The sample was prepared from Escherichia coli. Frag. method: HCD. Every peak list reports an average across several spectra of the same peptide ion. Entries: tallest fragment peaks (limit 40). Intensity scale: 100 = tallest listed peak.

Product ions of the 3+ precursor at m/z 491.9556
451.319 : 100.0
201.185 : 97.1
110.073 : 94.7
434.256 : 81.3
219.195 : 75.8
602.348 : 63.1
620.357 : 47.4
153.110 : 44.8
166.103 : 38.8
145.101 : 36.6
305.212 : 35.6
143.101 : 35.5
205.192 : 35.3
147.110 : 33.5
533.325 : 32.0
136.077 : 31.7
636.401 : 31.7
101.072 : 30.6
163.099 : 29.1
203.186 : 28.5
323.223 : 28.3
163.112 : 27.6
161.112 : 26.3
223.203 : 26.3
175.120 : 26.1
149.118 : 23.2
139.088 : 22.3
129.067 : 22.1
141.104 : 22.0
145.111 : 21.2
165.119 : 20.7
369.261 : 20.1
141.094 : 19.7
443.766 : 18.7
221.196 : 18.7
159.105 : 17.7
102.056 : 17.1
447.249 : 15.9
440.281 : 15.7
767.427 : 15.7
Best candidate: (+304.21)-EVSFAGQK(+304.21) [99%]
PTMs: an iTRAQ 8-plex tag on the N-terminus and an iTRAQ 8-plex tag on K8
Molecular formula: C52[13C]14H108N16[15N]2O19
Calculated monoisotopic mass: 1472.8449 Da
Bonds covered: 6 of 7
Taxon: Escherichia coli
Fragment matches: 451.319 (y1+); 636.401 (y3+); 434.256 (b1+); 533.325 (b2+); 620.357 (b3+); 767.427 (b4+); 602.348 (b3-H2O+); 101.072 (immonium Q); 102.056 (immonium E); 305.212 (whole tag)